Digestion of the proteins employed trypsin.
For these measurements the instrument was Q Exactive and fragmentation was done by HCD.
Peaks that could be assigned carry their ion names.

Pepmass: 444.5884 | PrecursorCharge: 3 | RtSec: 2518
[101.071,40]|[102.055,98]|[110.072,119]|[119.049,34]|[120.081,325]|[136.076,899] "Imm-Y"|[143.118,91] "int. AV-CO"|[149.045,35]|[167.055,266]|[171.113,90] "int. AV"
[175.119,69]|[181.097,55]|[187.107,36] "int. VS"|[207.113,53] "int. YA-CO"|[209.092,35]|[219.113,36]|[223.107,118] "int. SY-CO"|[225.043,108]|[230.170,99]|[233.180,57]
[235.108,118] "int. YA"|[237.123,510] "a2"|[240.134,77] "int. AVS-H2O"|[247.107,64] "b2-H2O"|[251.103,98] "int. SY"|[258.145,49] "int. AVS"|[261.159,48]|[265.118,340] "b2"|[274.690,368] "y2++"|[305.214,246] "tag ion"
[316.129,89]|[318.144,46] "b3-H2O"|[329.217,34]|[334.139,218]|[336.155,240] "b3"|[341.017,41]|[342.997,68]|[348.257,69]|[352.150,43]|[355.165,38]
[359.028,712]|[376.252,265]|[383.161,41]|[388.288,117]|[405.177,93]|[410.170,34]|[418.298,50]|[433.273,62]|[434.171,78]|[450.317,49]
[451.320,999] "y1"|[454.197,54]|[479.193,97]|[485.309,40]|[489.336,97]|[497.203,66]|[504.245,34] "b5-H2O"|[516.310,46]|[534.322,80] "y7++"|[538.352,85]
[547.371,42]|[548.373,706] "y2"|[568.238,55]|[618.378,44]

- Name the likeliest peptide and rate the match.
  TYAVSYVPK[+304.2071] (95%)

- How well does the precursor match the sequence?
  Expected m/z 444.5892; deviation -1.8 ppm.